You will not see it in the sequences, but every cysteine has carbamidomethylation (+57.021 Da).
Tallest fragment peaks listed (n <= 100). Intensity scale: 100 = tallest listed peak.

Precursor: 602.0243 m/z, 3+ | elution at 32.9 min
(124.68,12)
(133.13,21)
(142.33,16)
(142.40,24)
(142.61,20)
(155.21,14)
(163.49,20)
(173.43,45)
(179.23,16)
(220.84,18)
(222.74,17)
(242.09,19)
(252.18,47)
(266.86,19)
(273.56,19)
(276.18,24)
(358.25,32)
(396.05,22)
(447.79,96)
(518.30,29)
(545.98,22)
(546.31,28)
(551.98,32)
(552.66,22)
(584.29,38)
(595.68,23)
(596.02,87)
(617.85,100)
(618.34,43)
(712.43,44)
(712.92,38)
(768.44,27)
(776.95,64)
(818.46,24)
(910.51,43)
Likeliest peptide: R[Label:13C(6)]R[Label:13C(6)]PENPK[Label:2H(4)]PQDGK[Label:2H(4)]ETK[Label:2H(4)] (prob. 0.55)
Measured neutral mass: 1803.051 Da
Assigned peaks:
| m/z | ion |
|---|---|
| 617.85 | b10(2+) |
| 447.79 | b7(2+) |
| 596.02 | prec-H2O(3+) |
| 776.95 | b13(2+) |
| 252.18 | y2 |
| 712.43 | b12(2+) |
| 910.51 | y8 |
| 768.44 | b13-NH3(2+) |
| 276.18 | b4(2+) |
| 818.46 | b14-H2O(2+) |
| 133.13 | y1-H2O |

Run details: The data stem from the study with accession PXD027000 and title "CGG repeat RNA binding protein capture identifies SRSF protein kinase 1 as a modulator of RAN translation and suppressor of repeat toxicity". Sample from Homo sapiens. The study captures proteins bound to CGG repeat RNA inside cells to find regulators of repeat-associated non-AUG (RAN) translation in FXTAS. HEK293T cells were SILAC-labelled, with light cells expressing a PP7-tagged AUG-nLuc control RNA, medium cells a CGG100 repeat RNA and heavy cells a GGGGCC70 repeat RNA. Tagged RNAs were pulled down via FLAG-tagged PP7 coat protein under basal conditions or after thapsigargin-induced stress, in two independent experiments. For digestion, trypsin was used. Acquisition: HCD on Orbitrap Fusion.